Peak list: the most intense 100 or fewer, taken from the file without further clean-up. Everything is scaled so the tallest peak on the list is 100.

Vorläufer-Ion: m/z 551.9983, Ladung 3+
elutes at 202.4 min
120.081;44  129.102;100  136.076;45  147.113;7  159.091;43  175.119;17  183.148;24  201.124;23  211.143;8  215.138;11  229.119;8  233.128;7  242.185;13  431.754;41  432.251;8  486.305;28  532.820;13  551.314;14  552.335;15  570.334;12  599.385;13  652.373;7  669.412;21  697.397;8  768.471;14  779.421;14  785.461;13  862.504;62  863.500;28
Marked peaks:
mz,ion
120.081,b(2)-17^2
159.091,W immonium
486.305,y(4)
669.412,b(7)
175.119,y(1)
768.471,b(8)
785.461,y(6)
599.385,y(5)
570.334,b(6)
652.373,b(7)-17
Best match: RVSGGLVVTWLTLPR
Confidence: 50%
Close rivals: RVSGGLVVTWITLPR (50%)
The I/L forms fit the peaks equally well.

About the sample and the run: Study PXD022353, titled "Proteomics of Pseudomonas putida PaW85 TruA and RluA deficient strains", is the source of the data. Sample: Pseudomonas putida KT2440. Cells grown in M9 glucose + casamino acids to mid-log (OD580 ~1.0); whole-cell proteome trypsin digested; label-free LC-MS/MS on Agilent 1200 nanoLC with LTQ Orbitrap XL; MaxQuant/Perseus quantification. Sample details: strain: PaW85 (KT2440 isogenic); material: whole cells; genotype: truA deletion; medium: M9 glucose + casamino acids; time: mid-log phase. Proteins were cut into peptides with trypsin. Recorded on LTQ Orbitrap XL.